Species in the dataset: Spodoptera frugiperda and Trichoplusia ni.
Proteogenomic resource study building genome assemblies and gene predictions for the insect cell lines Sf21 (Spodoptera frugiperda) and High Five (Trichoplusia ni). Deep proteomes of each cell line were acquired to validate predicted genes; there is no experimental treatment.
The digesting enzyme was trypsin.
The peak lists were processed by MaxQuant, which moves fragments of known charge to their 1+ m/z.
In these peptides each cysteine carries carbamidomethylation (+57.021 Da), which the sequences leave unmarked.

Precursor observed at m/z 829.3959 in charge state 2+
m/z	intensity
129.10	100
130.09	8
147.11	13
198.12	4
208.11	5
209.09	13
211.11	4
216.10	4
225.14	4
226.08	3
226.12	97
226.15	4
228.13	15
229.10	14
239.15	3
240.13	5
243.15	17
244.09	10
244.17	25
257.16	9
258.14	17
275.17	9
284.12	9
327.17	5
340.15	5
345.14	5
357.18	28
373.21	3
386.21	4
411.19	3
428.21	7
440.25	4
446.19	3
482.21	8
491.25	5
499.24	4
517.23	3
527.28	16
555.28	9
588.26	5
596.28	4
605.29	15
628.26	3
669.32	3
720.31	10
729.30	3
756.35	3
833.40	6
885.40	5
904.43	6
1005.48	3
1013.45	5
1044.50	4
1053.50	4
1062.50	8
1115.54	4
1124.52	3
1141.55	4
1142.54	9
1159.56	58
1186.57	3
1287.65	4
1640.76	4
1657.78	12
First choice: CIN[-17.0265]KPGTALDNSEQK, probability 75%
Neutral mass: 1656.777 Da
What each peak is: 129.10 -> y1-H2O, 130.09 -> y1-NH3, 147.11 -> y1, 257.16 -> y2-H2O, 258.14 -> y2-NH3, 275.17 -> y2, 327.17 -> internal PGTA, 345.14 -> internal SEQ, 386.21 -> y3-H2O, 440.25 -> internal PGTAL, 482.21 -> b4-NH3, 491.25 -> y4, 555.28 -> internal PGTALD, 588.26 -> y5-NH3, 596.28 -> b5, 605.29 -> y5, 720.31 -> y6, 833.40 -> y7, 904.43 -> y8, 1005.48 -> y9, 1044.50 -> y10-H2O, 1053.50 -> b10, 1062.50 -> y10, 1141.55 -> y11-H2O, 1142.54 -> y11-NH3, 1159.56 -> y11, 1287.65 -> y12, 1657.78 -> p